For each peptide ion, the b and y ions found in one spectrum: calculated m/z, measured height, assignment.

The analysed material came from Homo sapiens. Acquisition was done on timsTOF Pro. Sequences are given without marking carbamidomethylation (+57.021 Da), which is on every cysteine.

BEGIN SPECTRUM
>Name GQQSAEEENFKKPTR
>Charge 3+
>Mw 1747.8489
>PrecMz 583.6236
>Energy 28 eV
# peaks
m/z 1148.606: 821 (y9)
m/z 1019.563: 804 (y8)
m/z 890.521: 804 (y7)
m/z 782.392: 999 (y13²⁺)
m/z 776.478: 550 (y6)
m/z 737.352: 669 (b13²⁺)
m/z 718.362: 830 (y12²⁺)
m/z 674.846: 779 (y11²⁺)
m/z 639.328: 593 (y10²⁺)
m/z 629.409: 626 (y5)
m/z 574.807: 677 (y9²⁺)
m/z 510.285: 762 (y8²⁺)
m/z 501.314: 626 (y4)
m/z 472.215: 406 (b5)
m/z 373.219: 576 (y3)
m/z 314.146: 635 (b3)
m/z 276.167: 508 (y2)
END SPECTRUM

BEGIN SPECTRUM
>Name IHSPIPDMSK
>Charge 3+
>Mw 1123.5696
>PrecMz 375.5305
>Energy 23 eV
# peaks
m/z 577.265: 739 (y5)
m/z 548.319: 898 (b5)
m/z 480.212: 956 (y4)
m/z 435.235: 912 (b4)
m/z 365.185: 739 (y3)
m/z 338.182: 999 (b3)
END SPECTRUM

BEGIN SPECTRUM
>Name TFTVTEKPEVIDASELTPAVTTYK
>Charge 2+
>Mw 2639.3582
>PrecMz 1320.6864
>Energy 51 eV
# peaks
m/z 1607.853: 111 (y15)
m/z 1518.769: 141 (b14)
m/z 1508.784: 66 (y14)
m/z 1431.737: 148 (b13)
m/z 1395.700: 142 (y13)
m/z 1360.699: 120 (b12)
m/z 1280.673: 221 (y12)
m/z 1245.672: 122 (b11)
m/z 1209.636: 131 (y11)
m/z 1132.589: 159 (b10)
m/z 1122.604: 127 (y10)
m/z 1033.520: 135 (b9)
m/z 993.562: 189 (y9)
m/z 904.477: 210 (b8)
m/z 880.477: 313 (y8)
m/z 807.425: 694 (b7)
m/z 779.430: 999 (y7)
m/z 682.377: 103 (y6)
m/z 679.330: 465 (b6)
m/z 611.340: 204 (y5)
m/z 550.287: 163 (b5)
m/z 512.271: 516 (y4)
m/z 449.239: 51 (b4)
m/z 411.224: 148 (y3)
m/z 350.171: 279 (b3)
m/z 310.176: 354 (y2)
m/z 249.123: 403 (b2)
END SPECTRUM

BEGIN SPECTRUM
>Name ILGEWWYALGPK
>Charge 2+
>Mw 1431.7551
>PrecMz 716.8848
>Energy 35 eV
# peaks
m/z 1319.678: 506 (y11)
m/z 1206.594: 462 (y10)
m/z 1149.573: 321 (y9)
m/z 1020.530: 537 (y8)
m/z 834.451: 481 (y7)
m/z 785.398: 148 (b6)
m/z 648.372: 728 (y6)
m/z 599.319: 302 (b5)
m/z 485.308: 660 (y5)
m/z 414.271: 999 (y4)
m/z 413.239: 401 (b4)
m/z 301.187: 913 (y3)
m/z 284.197: 814 (b3)
m/z 227.175: 567 (b2)
END SPECTRUM

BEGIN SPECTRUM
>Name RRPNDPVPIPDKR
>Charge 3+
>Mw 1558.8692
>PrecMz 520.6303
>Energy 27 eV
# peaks
m/z 921.552: 296 (y8)
m/z 725.430: 351 (y6)
m/z 639.332: 150 (b5)
m/z 629.339: 252 (b11²⁺)
m/z 515.294: 589 (y4)
m/z 418.241: 37 (y3)
m/z 368.696: 252 (b6²⁺)
m/z 320.170: 999 (b5²⁺)
m/z 303.214: 531 (y2)
END SPECTRUM

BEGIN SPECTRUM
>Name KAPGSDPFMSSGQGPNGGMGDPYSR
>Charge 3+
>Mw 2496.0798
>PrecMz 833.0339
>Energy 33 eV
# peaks
m/z 1347.600: 315 (b14)
m/z 1290.578: 315 (b13)
m/z 1207.516: 210 (y12)
m/z 1162.520: 230 (b12)
m/z 1150.495: 579 (y11)
m/z 1118.475: 395 (b23²⁺)
m/z 1100.955: 95 (y22²⁺)
m/z 1053.442: 395 (y10)
m/z 1018.466: 220 (b10)
m/z 988.417: 440 (b21²⁺)
m/z 971.415: 310 (y19²⁺)
m/z 939.399: 210 (y9)
m/z 931.434: 300 (b9)
m/z 930.904: 290 (b20²⁺)
m/z 902.393: 559 (b19²⁺)
m/z 882.377: 240 (y8)
m/z 849.354: 430 (y17²⁺)
m/z 836.873: 544 (b18²⁺)
m/z 825.356: 195 (y7)
m/z 808.362: 270 (b17²⁺)
m/z 800.394: 445 (b8)
m/z 783.834: 370 (y16²⁺)
m/z 740.318: 460 (y15²⁺)
m/z 696.802: 529 (y14²⁺)
m/z 694.315: 275 (y6)
m/z 674.304: 350 (b14²⁺)
m/z 668.291: 275 (y13²⁺)
m/z 604.262: 999 (y12²⁺)
m/z 575.751: 340 (y11²⁺)
m/z 556.273: 709 (b6)
m/z 553.253: 255 (b11²⁺)
m/z 522.267: 749 (y4)
m/z 466.221: 355 (b9²⁺)
m/z 425.214: 385 (y3)
END SPECTRUM

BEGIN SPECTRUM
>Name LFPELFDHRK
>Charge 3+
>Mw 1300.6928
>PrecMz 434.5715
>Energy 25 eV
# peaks
m/z 944.495: 522 (y7)
m/z 815.452: 568 (y6)
m/z 702.368: 454 (y5)
m/z 521.277: 500 (y8²⁺)
m/z 440.273: 999 (y3)
END SPECTRUM

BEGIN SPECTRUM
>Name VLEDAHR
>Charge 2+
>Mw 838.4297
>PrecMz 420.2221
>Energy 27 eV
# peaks
m/z 740.369: 431 (y6)
m/z 627.284: 999 (y5)
m/z 498.242: 216 (y4)
m/z 383.215: 273 (y3)
m/z 312.178: 244 (y2)
END SPECTRUM

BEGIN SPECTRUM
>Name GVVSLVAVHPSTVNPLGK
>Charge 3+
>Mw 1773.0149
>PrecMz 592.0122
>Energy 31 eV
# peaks
m/z 1318.748: 176 (y13)
m/z 1219.679: 529 (y12)
m/z 1148.642: 366 (y11)
m/z 1049.574: 438 (y10)
m/z 912.515: 731 (y9)
m/z 815.462: 999 (y8)
m/z 809.470: 816 (y16²⁺)
m/z 759.936: 640 (y15²⁺)
m/z 716.420: 744 (y14²⁺)
m/z 659.878: 673 (y13²⁺)
m/z 627.382: 300 (y6)
m/z 610.343: 640 (y12²⁺)
m/z 574.825: 542 (y11²⁺)
m/z 528.314: 516 (y5)
m/z 525.291: 542 (y10²⁺)
m/z 480.287: 464 (b10²⁺)
m/z 456.761: 490 (y9²⁺)
m/z 456.282: 366 (b5)
m/z 414.271: 438 (y4)
m/z 408.235: 594 (y8²⁺)
m/z 343.198: 398 (b4)
m/z 256.166: 666 (b3)
END SPECTRUM

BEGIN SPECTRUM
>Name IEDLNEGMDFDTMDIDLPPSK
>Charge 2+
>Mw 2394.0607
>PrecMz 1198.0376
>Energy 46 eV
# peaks
m/z 1164.488: 368 (b10)
m/z 884.472: 396 (y8)
m/z 656.361: 744 (y6)
m/z 428.250: 999 (y4)
m/z 358.161: 726 (b3)
END SPECTRUM